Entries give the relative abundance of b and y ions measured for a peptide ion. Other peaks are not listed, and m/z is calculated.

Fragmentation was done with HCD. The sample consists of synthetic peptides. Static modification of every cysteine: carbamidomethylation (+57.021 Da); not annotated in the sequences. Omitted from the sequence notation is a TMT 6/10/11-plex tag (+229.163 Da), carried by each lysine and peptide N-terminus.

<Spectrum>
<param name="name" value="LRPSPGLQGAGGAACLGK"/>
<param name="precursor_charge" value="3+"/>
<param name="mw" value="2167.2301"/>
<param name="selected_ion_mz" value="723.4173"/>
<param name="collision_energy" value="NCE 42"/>
<MZ>250.181 298.708 342.224 343.254 353.710 376.276 390.750 419.261 433.297 475.803 499.355 539.832 546.381 568.343 603.861 632.372 660.883 696.401 706.412 731.920 777.449 837.514 848.486 950.598 962.529 1033.566 1078.657 1090.588 1135.678</MZ>
<abundance>3 1 6 9 2 27 1 14 100 10 9 21 34 23 9 12 16 6 17 2 10 6 2 5 4 1 2 3 3</abundance>
<annotation>"b2 2+" "b3 2+" "b4 2+" "b1" "y4 2+" "y1" "b5 2+" "b6 2+" "y2" "b7 2+" "b2" "b8 2+" "y3" "b9 2+" "b10 2+" "b11 2+" "b12 2+" "b13 2+" "y4" "b14 2+" "y5" "b6" "y6" "b7" "y8" "y9" "b8" "y10" "b9"</annotation>
</Spectrum>

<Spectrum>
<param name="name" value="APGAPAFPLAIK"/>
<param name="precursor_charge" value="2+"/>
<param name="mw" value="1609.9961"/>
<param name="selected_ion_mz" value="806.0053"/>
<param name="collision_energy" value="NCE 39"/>
<MZ>301.207 376.276 398.260 455.282 459.305 489.360 526.319 543.350 560.397 623.371 655.905 673.481 694.409 770.534 841.477 917.602 988.639 1051.614 1085.692 1122.651 1156.729 1235.735 1310.803</MZ>
<abundance>100 58 4 19 4 26 53 4 25 3 9 6 17 93 26 13 4 3 26 5 3 2 18</abundance>
<annotation>"b1" "y1" "b2" "b3" "y6 2+" "y2" "b4" "y8 2+" "y3" "b5" "y11 2+" "y4" "b6" "y5" "b7" "y6" "y7" "b9" "y8" "b10" "y9" "b11" "y11"</annotation>
</Spectrum>

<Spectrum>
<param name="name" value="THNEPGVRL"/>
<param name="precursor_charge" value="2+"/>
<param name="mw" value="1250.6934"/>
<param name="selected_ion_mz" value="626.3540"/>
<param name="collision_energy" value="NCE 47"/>
<MZ>132.102 271.176 288.203 331.218 356.185 404.711 433.222 444.293 468.277 541.346 560.807 582.320 670.388 711.362 784.431 808.415 865.437 921.490</MZ>
<abundance>5 47 12 50 42 16 13 3 53 100 4 43 5 41 15 16 12 12</abundance>
<annotation>"y1" "y5 2+" "y2" "b1" "b4 2+" "b5 2+" "b6 2+" "y4" "b2" "y5" "b8 2+" "b3" "y6" "b4" "y7" "b5" "b6" "y8"</annotation>
</Spectrum>

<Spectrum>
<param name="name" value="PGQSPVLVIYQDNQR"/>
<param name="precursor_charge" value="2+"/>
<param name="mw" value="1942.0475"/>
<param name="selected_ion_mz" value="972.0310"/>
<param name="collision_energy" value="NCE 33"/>
<MZ>175.119 303.178 384.244 417.220 512.303 532.247 599.335 660.306 795.456 823.369 908.540 936.453 1007.609 1035.522 1120.693 1148.606 1283.756 1344.727 1411.815 1431.759 1526.842 1616.839 1768.943</MZ>
<abundance>38 16 22 100 51 8 60 4 25 15 35 13 32 9 18 6 5 22 3 7 6 3 3</abundance>
<annotation>"y1" "y2" "b2" "y3" "b3" "y4" "b4" "y5" "b6" "y6" "b7" "y7" "b8" "y8" "b9" "y9" "b10" "y11" "b11" "y12" "b12" "y14" "b14"</annotation>
</Spectrum>

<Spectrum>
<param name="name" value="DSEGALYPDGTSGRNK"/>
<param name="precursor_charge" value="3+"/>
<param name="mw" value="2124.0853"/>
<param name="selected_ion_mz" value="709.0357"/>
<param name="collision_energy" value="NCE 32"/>
<MZ>345.197 474.775 580.815 662.346 689.330 782.918 802.414 890.955 965.478 1160.622 1177.557</MZ>
<abundance>7 100 13 7 20 7 20 7 13 13 27</abundance>
<annotation>"b1" "y7 2+" "y9 2+" "y10 2+" "b5" "y13 2+" "b6" "y15 2+" "b7" "y9" "b9"</annotation>
</Spectrum>

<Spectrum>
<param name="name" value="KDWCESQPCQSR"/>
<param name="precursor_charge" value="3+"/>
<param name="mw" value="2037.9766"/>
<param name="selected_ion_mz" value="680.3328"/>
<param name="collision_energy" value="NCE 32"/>
<MZ>175.119 262.151 294.218 324.150 351.731 390.210 444.771 524.786 550.240 589.307 632.823 647.293 696.853 775.352 825.394 862.384 889.424 932.940 991.426 1151.457 1337.536 1392.698 1452.563</MZ>
<abundance>46 3 4 6 100 3 12 12 2 32 18 37 57 7 8 20 4 9 8 9 31 4 3</abundance>
<annotation>"y1" "y2" "b1 2+" "y5 2+" "b2 2+" "y3" "b3 2+" "b4 2+" "y4" "b5 2+" "b6 2+" "y5" "b7 2+" "y6" "b9 2+" "y7" "b10 2+" "b11 2+" "y8" "y9" "y10" "b7" "y11"</annotation>
</Spectrum>

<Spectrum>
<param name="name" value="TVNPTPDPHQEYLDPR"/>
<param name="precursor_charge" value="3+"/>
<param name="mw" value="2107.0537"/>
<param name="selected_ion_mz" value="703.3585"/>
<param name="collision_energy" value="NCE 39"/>
<MZ>175.119 272.172 331.218 430.286 544.329 594.814 641.382 742.430 920.447 954.509</MZ>
<abundance>16 100 8 8 19 1 1 5 1 11</abundance>
<annotation>"y1" "y2" "b1" "b2" "b3" "b9 2+" "b4" "b5" "y7" "b7"</annotation>
</Spectrum>

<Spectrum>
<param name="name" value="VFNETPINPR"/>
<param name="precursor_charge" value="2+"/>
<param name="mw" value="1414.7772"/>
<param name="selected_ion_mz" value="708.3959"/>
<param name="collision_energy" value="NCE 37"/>
<MZ>175.119 272.172 329.239 386.215 476.307 499.299 590.350 596.352 697.399 719.393 820.440 826.442 917.493 940.485 1030.577 1087.553 1144.620</MZ>
<abundance>24 64 100 14 36 4 35 45 56 72 90 16 5 27 19 83 19</abundance>
<annotation>"y1" "y2" "b1" "y3" "b2" "y4" "b3" "y5" "y6" "b4" "b5" "y7" "b6" "y8" "b7" "y9" "b8"</annotation>
</Spectrum>

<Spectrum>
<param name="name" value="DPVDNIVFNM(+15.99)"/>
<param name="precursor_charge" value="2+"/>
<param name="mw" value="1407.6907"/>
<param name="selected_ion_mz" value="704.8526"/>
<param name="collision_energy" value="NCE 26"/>
<MZ>166.053 280.096 345.197 427.165 526.233 541.318 656.345 770.388 883.472 982.541 1129.609 1243.652</MZ>
<abundance>41 68 8 69 14 6 16 32 70 100 37 8</abundance>
<annotation>"y1" "y2" "b1" "y3" "y4" "b3" "b4" "b5" "b6" "b7" "b8" "b9"</annotation>
</Spectrum>